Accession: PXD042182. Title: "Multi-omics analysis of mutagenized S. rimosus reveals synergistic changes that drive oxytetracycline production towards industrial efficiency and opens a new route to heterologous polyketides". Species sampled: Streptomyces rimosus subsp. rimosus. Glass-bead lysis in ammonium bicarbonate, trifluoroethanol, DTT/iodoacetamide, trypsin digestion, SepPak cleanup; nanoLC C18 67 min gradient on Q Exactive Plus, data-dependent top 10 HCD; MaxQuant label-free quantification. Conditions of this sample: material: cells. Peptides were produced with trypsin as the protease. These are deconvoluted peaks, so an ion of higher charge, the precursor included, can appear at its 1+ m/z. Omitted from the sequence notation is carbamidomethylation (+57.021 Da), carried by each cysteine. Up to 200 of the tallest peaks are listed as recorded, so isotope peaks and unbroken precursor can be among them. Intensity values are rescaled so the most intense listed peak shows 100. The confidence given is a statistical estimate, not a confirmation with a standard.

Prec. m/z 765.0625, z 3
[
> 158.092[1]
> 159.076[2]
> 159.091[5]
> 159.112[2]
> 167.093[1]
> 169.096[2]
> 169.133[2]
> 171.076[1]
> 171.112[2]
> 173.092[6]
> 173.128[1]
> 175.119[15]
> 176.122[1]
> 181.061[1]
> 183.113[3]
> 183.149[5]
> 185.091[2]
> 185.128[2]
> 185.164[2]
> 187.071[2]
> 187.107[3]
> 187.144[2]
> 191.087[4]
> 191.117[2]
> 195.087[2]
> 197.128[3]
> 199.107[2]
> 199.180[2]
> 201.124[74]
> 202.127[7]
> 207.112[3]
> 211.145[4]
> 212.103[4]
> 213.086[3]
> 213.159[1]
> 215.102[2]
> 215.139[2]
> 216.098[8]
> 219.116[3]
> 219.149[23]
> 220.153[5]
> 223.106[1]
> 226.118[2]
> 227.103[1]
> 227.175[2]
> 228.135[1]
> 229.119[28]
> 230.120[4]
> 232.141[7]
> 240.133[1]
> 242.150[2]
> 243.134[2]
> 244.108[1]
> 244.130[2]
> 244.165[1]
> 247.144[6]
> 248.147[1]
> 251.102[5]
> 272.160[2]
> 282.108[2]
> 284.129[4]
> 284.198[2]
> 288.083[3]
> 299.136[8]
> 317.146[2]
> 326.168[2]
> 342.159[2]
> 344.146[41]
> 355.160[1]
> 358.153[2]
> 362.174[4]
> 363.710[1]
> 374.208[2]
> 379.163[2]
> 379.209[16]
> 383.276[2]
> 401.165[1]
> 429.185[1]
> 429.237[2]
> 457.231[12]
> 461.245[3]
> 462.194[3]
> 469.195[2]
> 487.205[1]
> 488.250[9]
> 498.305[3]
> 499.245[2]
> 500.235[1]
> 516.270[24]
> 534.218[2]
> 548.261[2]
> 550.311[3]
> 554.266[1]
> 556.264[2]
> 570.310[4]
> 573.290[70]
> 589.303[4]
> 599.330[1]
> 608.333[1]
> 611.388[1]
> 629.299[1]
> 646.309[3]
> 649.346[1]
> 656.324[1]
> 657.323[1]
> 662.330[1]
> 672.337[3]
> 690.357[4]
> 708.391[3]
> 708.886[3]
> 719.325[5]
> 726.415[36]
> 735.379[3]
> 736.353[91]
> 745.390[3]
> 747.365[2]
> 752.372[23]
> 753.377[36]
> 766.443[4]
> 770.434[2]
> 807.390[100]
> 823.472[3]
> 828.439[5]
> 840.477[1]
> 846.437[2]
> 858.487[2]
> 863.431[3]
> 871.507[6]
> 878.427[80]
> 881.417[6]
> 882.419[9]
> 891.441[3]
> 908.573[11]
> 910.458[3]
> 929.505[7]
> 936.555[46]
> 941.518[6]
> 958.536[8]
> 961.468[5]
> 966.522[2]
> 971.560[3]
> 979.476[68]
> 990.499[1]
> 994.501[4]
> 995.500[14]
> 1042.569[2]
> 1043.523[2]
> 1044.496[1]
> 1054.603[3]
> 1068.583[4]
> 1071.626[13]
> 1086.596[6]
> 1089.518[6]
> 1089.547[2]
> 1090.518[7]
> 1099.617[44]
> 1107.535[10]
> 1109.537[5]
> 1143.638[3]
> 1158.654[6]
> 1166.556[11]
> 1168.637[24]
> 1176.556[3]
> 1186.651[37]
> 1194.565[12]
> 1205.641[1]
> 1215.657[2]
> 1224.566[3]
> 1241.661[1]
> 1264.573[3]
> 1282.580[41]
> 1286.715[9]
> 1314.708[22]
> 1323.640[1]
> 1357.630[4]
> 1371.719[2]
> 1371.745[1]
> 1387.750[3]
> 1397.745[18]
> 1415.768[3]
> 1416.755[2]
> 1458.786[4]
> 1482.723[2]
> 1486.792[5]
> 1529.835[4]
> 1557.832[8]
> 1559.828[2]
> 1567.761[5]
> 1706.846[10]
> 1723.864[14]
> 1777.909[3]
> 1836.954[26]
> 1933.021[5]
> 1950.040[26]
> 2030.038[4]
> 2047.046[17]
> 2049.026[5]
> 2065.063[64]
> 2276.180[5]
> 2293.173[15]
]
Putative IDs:
* DLDLLRPIYSQTAAYGHFGR | 99%
Monoisotopic mass: 2292.1651 Da
Error: +0.2 ppm
Backbone bonds with an ion: 18 of 19
From protein: S-adenosylmethionine synthase (metK, A0ABY3ZBU8)
Precursor neutral mass: 2292.166 Da
Order not fixed by the main ion series: D1-L2
Peak identities: y7 at 807.390, y6 at 736.353, y8 at 878.427, a2 at 201.124, y5 at 573.290, y9 at 979.476, y18 at 2065.063, b8 at 936.555, b9 at 1099.617, b3 at 344.146, b10 at 1186.651, b6 at 726.415, b2 at 229.119, y17 at 1950.040, y16 at 1836.954, b10-18 at 1168.637, y4 at 516.270, b11 at 1314.708, b12-18 at 1397.745, y18-18 at 2047.046, y3 at 379.209, prec at 2293.173, y1 at 175.119, y15 at 1723.864, a9 at 1071.626, b4 at 457.231, y11 at 1194.565, y15-17 at 1706.846, y10 at 1107.535, a11 at 1286.715, b14 at 1557.832, internal-SQ at 216.098, internal-SQT-18 at 299.136, y10-18 13C at 1090.518, y2 at 232.141, a2 13C at 202.127, y10-18 at 1089.518, a10 at 1158.654, internal-TA at 173.092, y9-18 at 961.468, y17-17 at 1933.021, y6-17 at 719.325, internal-YS at 251.102, y14 at 1567.761, b13 at 1486.792, internal-PI-28 at 183.149, y12 at 1357.630, internal-PI at 211.145, b2 13C at 230.120, a14 at 1529.835, b5 at 570.310, internal-PIYSQ at 589.303, b16 at 1777.909, y11-18 at 1176.556, internal-DLLR at 498.305, b7 at 823.472, b13-17^2 at 735.379, b9^2 at 550.311, internal-SQT at 317.146, internal-GH at 195.087, internal-PIY at 374.208, internal-LL-28 at 199.180, internal-LL at 227.175, y5-17 at 556.264, internal-YGH at 358.153, internal-TAA at 244.130, y17-18^2 at 966.522, a4 at 429.237, internal-TAA-18 at 226.118, internal-LLR at 383.276, internal-GHF at 342.159, y4-17 at 499.245, internal-YSQ at 379.163, internal-GH-28 at 167.093, y1-17 at 158.092, y10^2 at 554.266, internal-AYGH at 429.185, b6^2 at 363.710, b11-17^2 at 649.346, internal-YS-28 at 223.106, y1 13C at 176.122